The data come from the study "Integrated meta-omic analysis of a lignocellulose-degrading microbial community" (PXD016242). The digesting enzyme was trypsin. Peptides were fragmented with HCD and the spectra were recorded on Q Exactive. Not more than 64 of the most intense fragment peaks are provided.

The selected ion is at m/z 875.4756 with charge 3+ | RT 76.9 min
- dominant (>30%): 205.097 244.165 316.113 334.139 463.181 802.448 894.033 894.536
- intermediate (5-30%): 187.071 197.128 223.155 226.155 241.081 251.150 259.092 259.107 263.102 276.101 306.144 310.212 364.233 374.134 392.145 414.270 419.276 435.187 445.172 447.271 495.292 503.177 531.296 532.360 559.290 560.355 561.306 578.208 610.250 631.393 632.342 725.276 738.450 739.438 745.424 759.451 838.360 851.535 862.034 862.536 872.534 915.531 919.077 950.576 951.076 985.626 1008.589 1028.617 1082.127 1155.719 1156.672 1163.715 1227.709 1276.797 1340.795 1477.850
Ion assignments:
ion	m/z
y2	244.165
y4	414.270
y5	561.306
y6	632.342
y7	745.424
y8	802.448
y9	915.531
y10	1028.617
y11	1156.672
y12	1227.709
y13	1340.795
y14	1477.850
y17²⁺	894.033
y18²⁺	950.576
b2	205.097
b3	334.139
b4	463.181
b5	610.250
b6	725.276
b7	838.360
y2-H2O	226.155
y8-CH4SO	738.450
y9-CH4SO	851.535
y12-CH4SO	1163.715
y13-CH4SO	1276.797
y17-CH4SO²⁺	862.034
b4-H2O	445.172
a3	306.144
a4	435.187
internal GE	187.071
internal PV	197.128
internal LH-CO	223.155
internal EE-H2O	241.081
internal LH	251.150
internal EE	259.092
internal FD	263.102
internal AM(ox)G	276.101
internal IPV	310.212
internal GEE	316.113
internal LHL	364.233
internal EFD-H2O	374.134
internal EFD	392.145
internal PVLH	447.271
internal PVLHL	560.355
internal PVLHLA	631.393
y17-CH4SO²⁺ 13C	862.536
y17²⁺ 13C	894.536
y18²⁺ 13C	951.076
Call: FGEEFDIPVLHLAQLLGLAM(ox)GLPK (0.99)
Modifications: oxidation on M20 | Elemental formula: C123H194N28O33S | Precursor mass error: -1.3 ppm | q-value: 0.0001 | Protein match: H(2):CoB-CoM heterodisulfide,ferredoxin reductase subunit B (hdrB, O27907) | Location: 249-272 | Taxon: Methanothermobacter thermautotrophicus